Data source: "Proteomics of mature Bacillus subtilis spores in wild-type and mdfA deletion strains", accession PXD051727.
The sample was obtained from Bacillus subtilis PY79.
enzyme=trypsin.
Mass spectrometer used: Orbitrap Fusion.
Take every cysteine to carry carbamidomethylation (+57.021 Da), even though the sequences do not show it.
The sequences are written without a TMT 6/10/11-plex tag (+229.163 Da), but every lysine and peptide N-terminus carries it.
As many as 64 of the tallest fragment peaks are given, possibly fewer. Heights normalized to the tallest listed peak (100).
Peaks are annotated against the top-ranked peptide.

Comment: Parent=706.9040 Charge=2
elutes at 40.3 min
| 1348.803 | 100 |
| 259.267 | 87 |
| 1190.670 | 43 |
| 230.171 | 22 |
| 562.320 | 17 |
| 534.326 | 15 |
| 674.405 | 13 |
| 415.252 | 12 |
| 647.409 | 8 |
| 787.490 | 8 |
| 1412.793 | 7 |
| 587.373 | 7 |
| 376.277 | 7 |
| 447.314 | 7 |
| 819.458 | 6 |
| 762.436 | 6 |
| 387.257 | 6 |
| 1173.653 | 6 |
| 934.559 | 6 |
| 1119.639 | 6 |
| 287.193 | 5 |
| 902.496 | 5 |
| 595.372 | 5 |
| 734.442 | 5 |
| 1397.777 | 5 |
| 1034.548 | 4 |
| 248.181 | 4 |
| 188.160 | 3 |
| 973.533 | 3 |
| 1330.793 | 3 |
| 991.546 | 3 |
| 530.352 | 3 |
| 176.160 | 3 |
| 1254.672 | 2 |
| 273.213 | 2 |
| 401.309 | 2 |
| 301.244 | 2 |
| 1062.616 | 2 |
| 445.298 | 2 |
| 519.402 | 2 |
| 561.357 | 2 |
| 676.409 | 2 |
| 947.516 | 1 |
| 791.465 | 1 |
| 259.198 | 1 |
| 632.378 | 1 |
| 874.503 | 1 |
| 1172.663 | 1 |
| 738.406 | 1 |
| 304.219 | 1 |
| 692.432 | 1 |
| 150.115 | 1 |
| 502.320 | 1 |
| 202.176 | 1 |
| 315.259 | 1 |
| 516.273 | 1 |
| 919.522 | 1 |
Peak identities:
230.17,tag ion
259.20,a1
287.19,b1
376.28,y1
387.26,a2
415.25,b2
447.31,y2
530.35,y3-CH4SO
534.33,a3
562.32,b3
587.37,y4-CH4SO
674.41,y5-CH4SO
734.44,a5
738.41,y5
762.44,b5
787.49,y6-CH4SO
791.47,a6
819.46,b6
902.50,b7-CH4SO
934.56,y7-CH4SO
973.53,b8-CH4SO
1062.62,y8-CH4SO
1412.79,prec
Sequences that fit:
1) GQFISGM[+15.9949]AK	high, 99%
Modifications: oxidation on M7; Formula: C57[13C]8H107N13[15N]2O17S; Error: +2.5 ppm; Bonds covered: 8 of 8; From protein: tRNA (guanine-N(7)-)-methyltransferase (trmB, O34522); Measured neutral mass: 1411.793 Da; Residues the ladder does not order: none